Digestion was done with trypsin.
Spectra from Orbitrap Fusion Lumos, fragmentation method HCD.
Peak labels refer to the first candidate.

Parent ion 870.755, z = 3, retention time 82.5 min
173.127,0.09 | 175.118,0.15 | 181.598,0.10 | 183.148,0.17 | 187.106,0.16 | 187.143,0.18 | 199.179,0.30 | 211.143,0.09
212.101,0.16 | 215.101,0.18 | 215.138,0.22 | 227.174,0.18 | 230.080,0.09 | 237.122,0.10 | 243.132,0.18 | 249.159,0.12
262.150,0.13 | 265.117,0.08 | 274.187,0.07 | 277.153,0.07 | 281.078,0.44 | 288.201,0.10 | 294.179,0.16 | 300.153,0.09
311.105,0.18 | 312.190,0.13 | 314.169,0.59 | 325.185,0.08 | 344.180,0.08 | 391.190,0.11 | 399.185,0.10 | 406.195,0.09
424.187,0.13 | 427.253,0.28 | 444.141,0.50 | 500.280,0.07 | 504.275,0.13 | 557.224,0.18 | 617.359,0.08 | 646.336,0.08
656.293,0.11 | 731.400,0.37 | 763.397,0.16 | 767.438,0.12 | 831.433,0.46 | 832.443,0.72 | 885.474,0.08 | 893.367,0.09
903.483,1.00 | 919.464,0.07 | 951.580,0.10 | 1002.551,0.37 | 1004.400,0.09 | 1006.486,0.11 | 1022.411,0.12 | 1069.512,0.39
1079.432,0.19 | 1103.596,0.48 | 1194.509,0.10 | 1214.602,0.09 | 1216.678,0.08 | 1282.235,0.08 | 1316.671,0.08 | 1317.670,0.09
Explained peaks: 175.118 -> y1 +R, 262.150 -> y2 +S, 391.190 -> y3 +E, 504.275 -> y4 +I, 617.359 -> y5 +L, 731.400 -> y6 +N, 832.443 -> y7 +T, 903.483 -> y8 +A, 1002.551 -> y9 +V, 1103.596 -> y10 +T, 1216.678 -> y11 +L, 1069.512 -> y19^2, 215.138 -> b2 +TL, 344.180 -> b3 +E, 893.367 -> b7, 1022.411 -> b8 +E, 1079.432 -> b9 +G, 885.474 -> y8-H2O, 1004.400 -> b8-H2O, 187.143 -> a2, 199.179 -> int(LI-CO), 227.174 -> int(LI), 243.132 -> int(LE), 300.153 -> int(LEG)
Top hit: TLEEC[Carbamidomethyl]M[Oxidation]LEGLSDLTVATNLIESR
Chance of being right: 99%
Other candidates: nothing close
Modified residues: carbamidomethylation on C5 and oxidation on M6 | Calculated mass: 2609.2564 Da | Share of listed intensity explained: 48% | Cleavages seen: 17 of 22 | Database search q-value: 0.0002 | Measured neutral mass: 2609.243 Da | Residues the ladder does not order: T1-L2, C5-L7, L10-D12